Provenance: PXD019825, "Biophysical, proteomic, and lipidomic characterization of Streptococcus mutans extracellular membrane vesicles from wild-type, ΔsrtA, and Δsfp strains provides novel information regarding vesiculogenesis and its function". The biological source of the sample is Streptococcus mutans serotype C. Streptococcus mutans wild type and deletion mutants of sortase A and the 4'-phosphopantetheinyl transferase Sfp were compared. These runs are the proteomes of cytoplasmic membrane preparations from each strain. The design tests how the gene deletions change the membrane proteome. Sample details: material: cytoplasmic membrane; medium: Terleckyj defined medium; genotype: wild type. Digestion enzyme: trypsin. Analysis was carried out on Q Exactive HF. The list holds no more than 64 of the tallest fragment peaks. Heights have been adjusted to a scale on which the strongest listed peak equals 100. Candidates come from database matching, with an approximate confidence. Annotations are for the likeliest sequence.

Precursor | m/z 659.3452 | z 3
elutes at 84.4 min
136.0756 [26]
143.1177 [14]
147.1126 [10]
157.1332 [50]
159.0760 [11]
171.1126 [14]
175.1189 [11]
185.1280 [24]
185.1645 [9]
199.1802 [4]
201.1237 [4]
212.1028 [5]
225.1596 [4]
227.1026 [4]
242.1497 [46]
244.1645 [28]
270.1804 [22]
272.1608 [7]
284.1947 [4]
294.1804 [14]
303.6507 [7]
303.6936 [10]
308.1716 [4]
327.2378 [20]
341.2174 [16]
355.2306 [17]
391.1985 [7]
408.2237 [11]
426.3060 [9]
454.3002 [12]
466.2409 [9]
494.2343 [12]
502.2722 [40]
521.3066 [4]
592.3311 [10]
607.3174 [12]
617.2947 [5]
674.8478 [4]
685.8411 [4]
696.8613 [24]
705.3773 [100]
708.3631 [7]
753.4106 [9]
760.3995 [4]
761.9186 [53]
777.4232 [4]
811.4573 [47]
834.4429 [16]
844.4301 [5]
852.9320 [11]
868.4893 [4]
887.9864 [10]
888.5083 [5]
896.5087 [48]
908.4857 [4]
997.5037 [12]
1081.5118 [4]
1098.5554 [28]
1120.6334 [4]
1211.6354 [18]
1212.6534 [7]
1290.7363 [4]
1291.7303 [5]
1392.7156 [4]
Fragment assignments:
242.1497	int GIA
244.1645	a(3)
1098.5554	y(9)
136.0756	imm. Y
1211.6354	y(10)
834.4429	y(7)
294.1804	y(2)
997.5037	y(8)
852.9320	y(15)(2+)
159.0760	b(2)
408.2237	y(3)
147.1126	y(1)
391.1985	y(3)-NH3
272.1608	b(3)
844.4301	y(15)-NH3(2+)
521.3066	y(4)
308.1716	int LGH
674.8478	y(11)(2+)
777.4232	y(6)
760.3995	y(6)-NH3
Rank 1: TGIADLGHLTYGQQLNFK
Estimated confidence: near certain
Lower-ranked matches: -
Chemical formula: C89H138N24O27 | Calculated mass: 1975.0163 Da | Backbone bonds with an ion: 12 of 17 | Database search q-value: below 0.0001 | Protein's organism: Streptococcus mutans | Stretches of unproven order: T1-G2, A4-G7